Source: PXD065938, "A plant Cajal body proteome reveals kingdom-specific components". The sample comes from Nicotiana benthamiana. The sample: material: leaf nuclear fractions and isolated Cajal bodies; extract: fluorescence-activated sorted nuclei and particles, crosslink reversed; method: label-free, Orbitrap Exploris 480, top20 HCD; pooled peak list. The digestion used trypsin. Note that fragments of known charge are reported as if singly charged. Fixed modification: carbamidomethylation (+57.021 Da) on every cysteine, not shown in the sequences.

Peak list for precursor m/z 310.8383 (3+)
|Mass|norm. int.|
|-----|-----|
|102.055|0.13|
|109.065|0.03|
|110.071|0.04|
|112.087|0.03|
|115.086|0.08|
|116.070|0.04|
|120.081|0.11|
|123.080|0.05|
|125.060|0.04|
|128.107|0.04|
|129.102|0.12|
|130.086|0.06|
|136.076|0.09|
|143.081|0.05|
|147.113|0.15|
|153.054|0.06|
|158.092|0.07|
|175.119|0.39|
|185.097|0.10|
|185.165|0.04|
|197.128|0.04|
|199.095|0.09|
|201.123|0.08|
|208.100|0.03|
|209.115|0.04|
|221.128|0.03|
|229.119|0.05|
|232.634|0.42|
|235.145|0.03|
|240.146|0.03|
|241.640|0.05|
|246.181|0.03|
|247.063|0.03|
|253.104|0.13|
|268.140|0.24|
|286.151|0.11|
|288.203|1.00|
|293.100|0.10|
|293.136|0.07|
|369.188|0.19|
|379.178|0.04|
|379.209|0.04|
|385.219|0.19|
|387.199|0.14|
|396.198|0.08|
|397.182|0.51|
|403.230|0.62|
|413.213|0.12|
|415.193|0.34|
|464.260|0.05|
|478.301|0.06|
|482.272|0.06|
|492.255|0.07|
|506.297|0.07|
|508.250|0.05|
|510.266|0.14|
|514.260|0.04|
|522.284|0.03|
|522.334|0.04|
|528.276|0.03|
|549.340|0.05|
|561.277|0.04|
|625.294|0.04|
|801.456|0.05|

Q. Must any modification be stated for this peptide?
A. No modifications to list.

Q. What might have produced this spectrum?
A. ERELDLR [98%]

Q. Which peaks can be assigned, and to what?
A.
mz,ion
175.12,y1 +R
288.20,y2 +L
403.23,y3 +D
801.46,y6 +REL
286.15,b2 +ER
415.19,b3 +E
208.10,b3^2
528.28,b4 +L
158.09,y1-NH3
385.22,y3-H2O
268.14,b2-H2O
397.18,b3-H2O
199.10,b3-H2O^2
510.27,b4-H2O
625.29,b5-H2O
102.06,a1
387.20,a3
201.12,LD-CO internal
229.12,LD internal
514.26,RELD internal
112.09,imm R-NH3

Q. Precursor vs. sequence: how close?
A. Theory gives m/z 310.8383; the error is then 0.0 ppm.

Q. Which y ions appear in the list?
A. y1, y2, y3 and y6.